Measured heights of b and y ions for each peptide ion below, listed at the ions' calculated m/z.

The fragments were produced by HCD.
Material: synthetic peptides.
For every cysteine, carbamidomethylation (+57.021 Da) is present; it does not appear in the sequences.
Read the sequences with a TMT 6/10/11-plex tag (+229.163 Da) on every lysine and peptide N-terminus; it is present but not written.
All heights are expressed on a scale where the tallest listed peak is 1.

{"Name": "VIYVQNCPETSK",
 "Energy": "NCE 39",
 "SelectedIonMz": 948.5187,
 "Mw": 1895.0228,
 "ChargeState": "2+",
 "mz_array": [329.239, 376.276, 442.323, 463.308, 564.355, 605.386, 693.398, 704.454, 790.451, 832.513, 946.556, 950.481, 1064.524, 1106.587, 1192.583, 1291.651, 1454.715],
 "intensity_array": [1.00, 0.27, 0.76, 0.22, 0.23, 0.59, 0.03, 0.24, 0.41, 0.12, 0.06, 0.10, 0.08, 0.04, 0.05, 0.04, 0.04],
 "ion": ["b1", "y1", "b2", "y2", "y3", "b3", "y4", "b4", "y5", "b5", "b6", "y6", "y7", "b7", "y8", "y9", "y10"]}

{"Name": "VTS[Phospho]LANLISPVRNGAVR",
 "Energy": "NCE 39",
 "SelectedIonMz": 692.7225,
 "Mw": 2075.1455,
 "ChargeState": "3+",
 "mz_array": [175.119, 329.239, 402.246, 430.286, 434.759, 478.275, 516.289, 534.817, 591.359, 648.381, 683.899, 740.441, 781.406, 868.511, 1068.627],
 "intensity_array": [1.00, 0.49, 0.25, 0.24, 0.11, 0.13, 0.06, 0.04, 0.08, 0.22, 0.22, 0.29, 0.09, 0.07, 0.06],
 "ion": ["y1", "b1", "y4", "b2", "y8^2+", "y9^2+", "y5", "y10^2+", "y11^2+", "y12^2+", "y13^2+", "y14^2+", "b5", "y8", "y10"]}

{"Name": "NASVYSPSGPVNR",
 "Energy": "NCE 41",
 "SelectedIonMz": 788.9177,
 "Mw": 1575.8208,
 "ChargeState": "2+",
 "mz_array": [175.119, 289.162, 344.213, 415.250, 485.283, 502.282, 542.305, 601.351, 629.337, 726.389, 764.414, 813.421, 851.446, 976.485, 1035.531, 1075.553, 1092.552, 1162.585, 1233.622],
 "intensity_array": [0.59, 0.12, 0.87, 0.52, 0.19, 1.00, 0.18, 0.76, 0.06, 0.36, 0.53, 0.20, 0.45, 0.25, 0.07, 0.15, 0.14, 0.17, 0.13],
 "ion": ["y1", "y2", "b1", "b2", "y4", "b3", "y5", "b4", "y6", "y7", "b5", "y8", "b6", "y9", "b8", "y10", "b9", "y11", "y12"]}

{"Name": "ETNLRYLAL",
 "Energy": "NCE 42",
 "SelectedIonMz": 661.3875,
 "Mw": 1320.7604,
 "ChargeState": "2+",
 "mz_array": [132.102, 203.139, 316.223, 359.213, 422.248, 460.260, 479.286, 503.780, 560.322, 574.303, 595.840, 635.388, 687.387, 748.472, 862.515, 963.562, 1006.552, 1119.636],
 "intensity_array": [0.17, 0.22, 0.02, 0.43, 0.80, 0.29, 0.01, 0.14, 0.18, 1.00, 0.11, 0.09, 0.34, 0.07, 0.07, 0.22, 0.03, 0.01],
 "ion": ["y1", "y2", "y3", "b1", "b5^2+", "b2", "y4", "b6^2+", "b7^2+", "b3", "b8^2+", "y5", "b4", "y6", "y7", "y8", "b6", "b7"]}

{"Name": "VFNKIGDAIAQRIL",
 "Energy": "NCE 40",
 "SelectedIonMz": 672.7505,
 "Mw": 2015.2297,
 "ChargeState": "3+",
 "mz_array": [132.102, 245.186, 329.239, 401.287, 474.308, 476.307, 529.346, 530.850, 559.360, 590.350, 600.383, 616.874, 652.392, 708.934, 713.467, 713.951, 744.453, 770.972, 784.504, 808.482, 844.506, 899.531, 956.552, 1069.636, 1232.740, 1303.777],
 "intensity_array": [0.05, 0.04, 0.41, 0.06, 0.32, 0.13, 0.05, 0.13, 0.05, 0.09, 0.12, 1.00, 0.58, 0.30, 0.05, 0.04, 0.19, 0.09, 0.67, 0.12, 0.21, 0.05, 0.22, 0.09, 0.02, 0.01],
 "ion": ["y1", "y2", "b1", "y3", "b4^2+", "b2", "y4", "b5^2+", "b6^2+", "b3", "y5", "b7^2+", "b8^2+", "b9^2+", "y6", "y11^2+", "b10^2+", "y12^2+", "y7", "b11^2+", "y13^2+", "y8", "y9", "y10", "b7", "b8"]}

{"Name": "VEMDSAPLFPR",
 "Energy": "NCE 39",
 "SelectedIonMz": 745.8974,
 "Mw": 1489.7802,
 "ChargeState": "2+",
 "mz_array": [175.119, 272.172, 329.239, 419.240, 458.281, 532.324, 589.322, 629.377, 700.414, 704.349, 787.446, 791.381, 862.418, 902.473, 959.471, 1033.514, 1072.555, 1162.556, 1219.623],
 "intensity_array": [0.32, 0.62, 0.61, 0.16, 0.55, 0.03, 0.13, 0.27, 0.12, 0.64, 1.00, 0.40, 0.83, 0.11, 0.08, 0.15, 0.18, 0.18, 0.04],
 "ion": ["y1", "y2", "b1", "y3", "b2", "y4", "b3", "y5", "y6", "b4", "y7", "b5", "b6", "y8", "b7", "y9", "b8", "y10", "b9"]}

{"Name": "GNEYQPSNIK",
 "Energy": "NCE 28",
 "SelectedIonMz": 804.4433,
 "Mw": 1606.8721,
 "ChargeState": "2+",
 "mz_array": [376.276, 401.235, 489.360, 530.277, 690.435, 693.341, 787.488, 821.399, 915.546, 1005.484, 1078.609, 1119.527, 1207.652, 1232.611],
 "intensity_array": [0.44, 0.08, 0.08, 0.29, 0.07, 0.25, 1.00, 0.85, 0.14, 0.06, 0.19, 0.11, 0.05, 0.14],
 "ion": ["y1", "b2", "y2", "b3", "y4", "b4", "y5", "b5", "y6", "b7", "y7", "b8", "y8", "b9"]}

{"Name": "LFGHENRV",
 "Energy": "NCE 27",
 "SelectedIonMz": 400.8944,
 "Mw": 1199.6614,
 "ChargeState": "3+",
 "mz_array": [118.086, 274.187, 327.670, 342.705, 343.254, 356.180, 388.230, 407.226, 429.714, 464.248, 490.323, 517.273, 547.344, 654.332, 684.403, 711.353, 858.422],
 "intensity_array": [0.06, 0.02, 0.44, 0.34, 0.23, 0.09, 0.37, 0.12, 0.08, 0.02, 0.20, 0.84, 1.00, 0.06, 0.03, 0.05, 0.02],
 "ion": ["y1", "y2", "y5^2+", "b4^2+", "b1", "y6^2+", "y3", "b5^2+", "y7^2+", "b6^2+", "b2", "y4", "b3", "y5", "b4", "y6", "y7"]}

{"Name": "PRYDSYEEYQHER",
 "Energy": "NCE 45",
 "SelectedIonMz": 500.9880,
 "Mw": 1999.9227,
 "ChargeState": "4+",
 "mz_array": [175.119, 242.166, 304.162, 323.697, 381.211, 424.727, 441.220, 483.324, 506.258, 569.279, 570.780, 635.301, 646.387, 732.342, 761.414, 848.446, 861.385, 990.428, 1011.510, 1140.552, 1269.595],
 "intensity_array": [0.77, 0.10, 0.29, 0.02, 1.00, 0.40, 0.37, 0.04, 0.23, 0.16, 0.39, 0.11, 0.01, 0.09, 0.15, 0.12, 0.03, 0.02, 0.07, 0.09, 0.02],
 "ion": ["y1", "b2^2+", "y2", "b3^2+", "b4^2+", "b5^2+", "y3", "b2", "b6^2+", "y4", "b7^2+", "b8^2+", "b3", "y5", "b4", "b5", "y6", "y7", "b6", "b7", "b8"]}